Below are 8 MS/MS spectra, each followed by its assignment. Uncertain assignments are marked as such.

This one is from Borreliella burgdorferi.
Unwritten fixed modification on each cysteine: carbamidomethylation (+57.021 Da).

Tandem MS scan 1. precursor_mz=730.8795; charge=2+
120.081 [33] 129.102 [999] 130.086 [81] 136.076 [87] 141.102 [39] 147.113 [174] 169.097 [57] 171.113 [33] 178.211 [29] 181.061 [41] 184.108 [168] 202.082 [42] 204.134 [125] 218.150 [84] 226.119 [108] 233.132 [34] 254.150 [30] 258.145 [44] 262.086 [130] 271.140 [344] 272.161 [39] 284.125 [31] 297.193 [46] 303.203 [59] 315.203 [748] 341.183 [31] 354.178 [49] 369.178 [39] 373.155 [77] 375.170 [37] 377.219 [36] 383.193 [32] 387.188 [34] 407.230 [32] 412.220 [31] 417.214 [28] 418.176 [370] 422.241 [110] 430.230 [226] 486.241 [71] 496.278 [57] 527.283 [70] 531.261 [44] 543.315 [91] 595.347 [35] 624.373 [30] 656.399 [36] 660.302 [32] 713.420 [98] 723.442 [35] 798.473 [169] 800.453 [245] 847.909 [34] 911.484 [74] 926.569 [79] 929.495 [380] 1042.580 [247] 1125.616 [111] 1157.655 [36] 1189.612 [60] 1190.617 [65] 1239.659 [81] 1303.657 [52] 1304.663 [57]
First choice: unidentified
Measured neutral mass: 1459.744 Da

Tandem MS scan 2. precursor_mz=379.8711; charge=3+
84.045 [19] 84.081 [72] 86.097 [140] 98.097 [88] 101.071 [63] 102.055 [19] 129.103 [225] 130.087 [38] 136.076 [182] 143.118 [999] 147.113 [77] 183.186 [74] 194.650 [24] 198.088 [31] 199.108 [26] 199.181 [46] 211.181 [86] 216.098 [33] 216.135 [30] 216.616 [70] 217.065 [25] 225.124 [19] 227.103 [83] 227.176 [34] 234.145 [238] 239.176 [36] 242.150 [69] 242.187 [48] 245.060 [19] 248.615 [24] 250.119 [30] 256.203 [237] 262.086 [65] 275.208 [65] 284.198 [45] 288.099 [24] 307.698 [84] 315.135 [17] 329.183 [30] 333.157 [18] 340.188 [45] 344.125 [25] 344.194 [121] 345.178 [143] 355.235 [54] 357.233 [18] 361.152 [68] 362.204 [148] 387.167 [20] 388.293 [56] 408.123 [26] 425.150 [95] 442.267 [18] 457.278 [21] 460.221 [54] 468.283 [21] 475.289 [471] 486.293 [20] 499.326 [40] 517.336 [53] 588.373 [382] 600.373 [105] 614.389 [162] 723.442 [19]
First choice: M[Oxidation]NYVPELKK (confidence 99%)
PTMs: oxidation on M1
Formula: C51H84N12O15S
Measured neutral mass: 1136.591 Da
What each peak is: 84.045: imm. E-18 | 84.081: imm. K-17 | 86.097: imm. L/I | 102.055: imm. E | 129.103: y1-18 | 130.087: y1-17 | 136.076: imm. Y | 147.113: y1 | 194.650: y3^2+ | 198.088: b2-64 | 245.060: b2-17 | 262.086: b2 | 275.208: y2 | 307.698: y5^2+ | 357.233: y6^2+ | 361.152: b3-64 | 388.293: y3 | 408.123: b3-17 | 425.150: b3 | 460.221: b4-64 | 499.326: y4-18 | 517.336: y4 | 614.389: y5

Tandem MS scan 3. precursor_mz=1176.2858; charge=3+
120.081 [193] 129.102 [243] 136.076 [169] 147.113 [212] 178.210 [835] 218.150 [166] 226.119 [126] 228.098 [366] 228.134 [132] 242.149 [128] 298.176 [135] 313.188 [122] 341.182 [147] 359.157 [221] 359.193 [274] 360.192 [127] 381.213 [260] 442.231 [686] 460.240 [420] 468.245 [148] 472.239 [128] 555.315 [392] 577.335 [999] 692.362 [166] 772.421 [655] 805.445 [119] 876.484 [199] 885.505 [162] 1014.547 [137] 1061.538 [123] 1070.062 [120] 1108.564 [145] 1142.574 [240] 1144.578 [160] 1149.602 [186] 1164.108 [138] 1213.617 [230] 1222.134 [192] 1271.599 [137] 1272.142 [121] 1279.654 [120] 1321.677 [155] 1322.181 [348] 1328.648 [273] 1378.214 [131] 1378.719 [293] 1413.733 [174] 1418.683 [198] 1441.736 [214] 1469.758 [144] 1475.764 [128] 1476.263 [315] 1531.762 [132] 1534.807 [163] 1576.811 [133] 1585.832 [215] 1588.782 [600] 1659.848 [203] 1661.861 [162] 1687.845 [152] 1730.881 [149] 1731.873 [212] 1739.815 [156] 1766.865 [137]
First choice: [Acetyl]-TTLTLQ[Deamidated]AIAEVQKEGGIAAFIDAEHALDPVYAK (confidence 90%)
PTMs: acetylation on the N-terminus and deamidation on Q6
Formula: C159H252N38O52
Measured neutral mass: 3525.836 Da
What each peak is: 120.081: imm. F | 129.102: y1-18 | 136.076: imm. Y | 147.113: y1 | 218.150: y2 | 228.134: internal VQ | 242.149: internal GIA | 313.188: internal GIAA | 360.192: internal PVY | 381.213: y3 | 577.335: y5 | 692.362: y6 | 772.421: b7 | 805.445: y7 | 876.484: y8 | 885.505: b8 | 1142.574: y10 | 1213.617: y11 | 1321.677: y25^2+ | 1322.181: y25^2+ iso1 | 1328.648: y12 | 1378.214: y26^2+ | 1378.719: y26^2+ iso1 | 1413.733: y27^2+ | 1441.736: y13 | 1469.758: y28-17^2+ | 1475.764: b28^2+ | 1476.263: b28^2+ iso1 | 1534.807: y29^2+ | 1576.811: y30-17^2+ | 1588.782: y14 | 1659.848: y15 | 1730.881: y16 | 1731.873: y16 iso1

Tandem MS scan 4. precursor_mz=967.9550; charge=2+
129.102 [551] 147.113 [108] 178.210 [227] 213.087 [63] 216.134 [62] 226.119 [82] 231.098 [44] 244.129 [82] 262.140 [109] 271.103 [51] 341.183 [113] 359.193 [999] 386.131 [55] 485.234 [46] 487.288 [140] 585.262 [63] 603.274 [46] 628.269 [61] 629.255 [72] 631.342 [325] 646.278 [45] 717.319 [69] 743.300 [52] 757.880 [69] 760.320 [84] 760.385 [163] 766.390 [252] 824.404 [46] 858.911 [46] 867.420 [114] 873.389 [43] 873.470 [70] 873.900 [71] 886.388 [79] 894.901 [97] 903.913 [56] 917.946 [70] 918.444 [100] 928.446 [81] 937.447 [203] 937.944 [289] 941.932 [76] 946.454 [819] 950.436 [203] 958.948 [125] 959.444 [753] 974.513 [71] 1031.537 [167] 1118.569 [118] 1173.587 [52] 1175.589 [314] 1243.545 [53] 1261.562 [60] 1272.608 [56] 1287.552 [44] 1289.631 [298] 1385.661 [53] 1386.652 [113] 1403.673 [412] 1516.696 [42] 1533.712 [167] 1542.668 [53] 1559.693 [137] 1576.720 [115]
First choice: [Acetyl]-GTSDKN[Deamidated]NGSGTLEGSKPDK (confidence 55%); alternatively [Acetyl]-GTSDKNNGSGTLEGSKPDK as its M+1 isotope (confidence 40%)
Measured neutral mass: 1933.895 Da
What each peak is for the first candidate: 129.102: y1-18 | 147.113: y1 | 213.087: internal PD | 216.134: internal SK | 244.129: y2-18 | 262.140: y2 | 341.183: y3-18 | 359.193: y3 | 487.288: y4 | 631.342: y6 | 646.278: b6 | 757.880: y15-18^2+ | 760.320: b7 | 760.385: y7 | 824.404: y16^2+ | 858.911: y17-18^2+ | 873.470: y8 | 894.901: b18^2+ | 918.444: y18^2+ | 958.948: prec-18^2+ | 959.444: prec-17^2+ | 974.513: y9 | 1031.537: y10 | 1118.569: y11 | 1175.589: y12 | 1272.608: y13-17 | 1287.552: b13-17 | 1289.631: y13 | 1386.652: y14-18 | 1559.693: b16-17 | 1576.720: b16

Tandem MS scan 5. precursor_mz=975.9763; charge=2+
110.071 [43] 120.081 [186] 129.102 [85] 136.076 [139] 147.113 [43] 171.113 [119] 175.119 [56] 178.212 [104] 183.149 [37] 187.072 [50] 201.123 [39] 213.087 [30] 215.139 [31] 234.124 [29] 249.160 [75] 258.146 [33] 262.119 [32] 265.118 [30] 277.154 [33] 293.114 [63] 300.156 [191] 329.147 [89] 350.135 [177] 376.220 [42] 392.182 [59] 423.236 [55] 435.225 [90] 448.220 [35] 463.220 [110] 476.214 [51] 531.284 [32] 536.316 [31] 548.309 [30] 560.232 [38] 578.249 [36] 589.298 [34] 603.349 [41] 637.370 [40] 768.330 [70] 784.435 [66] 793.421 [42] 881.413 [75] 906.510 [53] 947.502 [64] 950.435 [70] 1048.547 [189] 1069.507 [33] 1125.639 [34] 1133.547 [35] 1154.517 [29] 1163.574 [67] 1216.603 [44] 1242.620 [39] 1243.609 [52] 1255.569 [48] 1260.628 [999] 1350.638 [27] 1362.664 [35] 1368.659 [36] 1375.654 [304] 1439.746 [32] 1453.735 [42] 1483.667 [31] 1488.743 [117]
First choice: unidentified
Measured neutral mass: 1949.938 Da

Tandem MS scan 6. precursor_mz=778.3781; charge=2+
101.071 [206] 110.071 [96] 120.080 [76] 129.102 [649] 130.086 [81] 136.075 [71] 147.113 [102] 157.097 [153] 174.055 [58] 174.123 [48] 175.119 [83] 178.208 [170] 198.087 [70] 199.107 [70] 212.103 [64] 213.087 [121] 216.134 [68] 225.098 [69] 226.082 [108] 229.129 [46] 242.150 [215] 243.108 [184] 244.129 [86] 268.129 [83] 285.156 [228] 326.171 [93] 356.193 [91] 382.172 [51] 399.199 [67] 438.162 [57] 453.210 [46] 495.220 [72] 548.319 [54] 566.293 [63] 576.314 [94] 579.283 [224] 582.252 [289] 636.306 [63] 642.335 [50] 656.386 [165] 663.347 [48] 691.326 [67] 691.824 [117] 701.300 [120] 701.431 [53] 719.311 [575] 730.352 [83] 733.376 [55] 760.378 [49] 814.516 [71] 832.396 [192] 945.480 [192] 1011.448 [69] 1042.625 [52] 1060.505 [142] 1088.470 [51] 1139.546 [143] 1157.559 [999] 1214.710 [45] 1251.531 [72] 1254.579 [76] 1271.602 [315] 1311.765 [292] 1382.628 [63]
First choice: no reliable match
Measured neutral mass: 1554.742 Da

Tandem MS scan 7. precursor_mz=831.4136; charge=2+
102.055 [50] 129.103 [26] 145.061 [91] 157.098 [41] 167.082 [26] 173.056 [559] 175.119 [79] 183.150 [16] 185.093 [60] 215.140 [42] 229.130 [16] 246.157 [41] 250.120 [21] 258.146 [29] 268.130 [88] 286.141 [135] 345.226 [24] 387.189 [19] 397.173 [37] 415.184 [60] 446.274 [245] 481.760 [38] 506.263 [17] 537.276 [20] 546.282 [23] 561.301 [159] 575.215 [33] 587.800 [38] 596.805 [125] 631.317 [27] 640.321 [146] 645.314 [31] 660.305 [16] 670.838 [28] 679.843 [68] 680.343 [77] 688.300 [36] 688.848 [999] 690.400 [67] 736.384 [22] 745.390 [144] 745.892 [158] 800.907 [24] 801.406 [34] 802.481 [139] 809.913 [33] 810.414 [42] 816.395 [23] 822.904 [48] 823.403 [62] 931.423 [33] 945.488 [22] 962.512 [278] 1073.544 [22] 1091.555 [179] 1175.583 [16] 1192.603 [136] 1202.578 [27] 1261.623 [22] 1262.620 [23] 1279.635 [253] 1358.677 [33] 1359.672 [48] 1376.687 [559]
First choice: [Acetyl]-ELPSTECLKDTVAR as its M+1 isotope (confidence 99%)
PTMs: acetylation on the N-terminus
Formula: C69H117N19O26S
Measured neutral mass: 1660.813 Da (M+1 peak)
What each peak is: 102.055: imm. E | 157.098: internal PS-28 | 167.082: internal PS-18 | 175.119: y1 | 185.093: internal PS | 229.130: y2-17 | 246.157: y2 | 268.130: internal PST-18 | 286.141: internal PST | 345.226: y3 | 387.189: internal DTVA | 415.184: internal PSTE | 446.274: y4 | 481.760: y8^2+ | 537.276: y9-18^2+ | 546.282: y9^2+ | 561.301: y5 | 575.215: internal PSTEC | 587.800: y10-18^2+ | 596.805: y10^2+ | 631.317: y11-18^2+ | 640.321: y11^2+ | 679.843: y12-18^2+ | 680.343: y12-18^2+ iso1 | 688.300: internal PSTECL | 688.848: y12^2+ | 736.384: y13-18^2+ | 745.390: y13^2+ | 745.892: y13^2+ iso1 | 802.481: y7 | 945.488: y8-17 | 962.512: y8 | 1073.544: y9-18 | 1091.555: y9 | 1175.583: y10-17 | 1192.603: y10 | 1261.623: y11-18 | 1262.620: y11-17 | 1279.635: y11 | 1358.677: y12-18 | 1359.672: y12-17 | 1376.687: y12

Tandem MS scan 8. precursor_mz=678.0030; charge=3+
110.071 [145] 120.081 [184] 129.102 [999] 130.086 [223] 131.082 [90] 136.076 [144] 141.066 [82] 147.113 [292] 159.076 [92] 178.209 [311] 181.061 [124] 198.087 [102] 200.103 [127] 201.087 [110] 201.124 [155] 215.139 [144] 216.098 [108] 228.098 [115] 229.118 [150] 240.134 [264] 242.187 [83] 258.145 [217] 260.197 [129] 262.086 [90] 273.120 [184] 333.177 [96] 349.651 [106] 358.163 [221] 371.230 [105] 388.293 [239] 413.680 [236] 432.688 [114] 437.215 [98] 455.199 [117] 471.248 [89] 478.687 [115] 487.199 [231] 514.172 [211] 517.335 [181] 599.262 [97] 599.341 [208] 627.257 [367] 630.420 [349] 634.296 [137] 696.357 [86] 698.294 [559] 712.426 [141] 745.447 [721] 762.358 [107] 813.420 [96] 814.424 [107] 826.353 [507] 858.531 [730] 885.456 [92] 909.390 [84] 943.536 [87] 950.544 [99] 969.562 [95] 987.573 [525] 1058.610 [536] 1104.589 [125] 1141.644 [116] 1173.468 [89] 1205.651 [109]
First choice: NM[Oxidation]HDLAQM[Oxidation]AEIDLEKIK as its M+1 isotope (confidence 99%)
PTMs: oxidation on M2 and oxidation on M8
Formula: C85H143N23O30S2
Measured neutral mass: 2030.987 Da (M+1 peak)
What each peak is: 110.071: imm. H | 129.102: y1-18 | 130.086: y1-17 | 147.113: y1 | 198.087: b2-64 | 200.103: internal AQ | 201.087: internal AE | 201.124: internal DL-28 | 229.118: internal DL | 240.134: internal EK-18 | 242.187: y2-18 | 258.145: internal EK | 260.197: y2 | 262.086: b2 | 349.651: b6^2+ | 358.163: internal EID | 371.230: internal LEK | 388.293: y3 | 413.680: b7^2+ | 437.215: internal HDLA | 471.248: internal EIDL | 478.687: b8-17^2+ | 487.199: b8^2+ | 514.172: b4 | 517.335: y4 | 599.262: a5 | 627.257: b5 | 630.420: y5 | 634.296: b6-64 | 698.294: b6 | 745.447: y6 | 762.358: b7-64 | 826.353: b7 | 858.531: y7 | 885.456: y15^2+ | 909.390: b8-64 | 969.562: y8-18 | 987.573: y8 | 1058.610: y9 | 1141.644: y10-64 | 1173.468: b10 | 1205.651: y10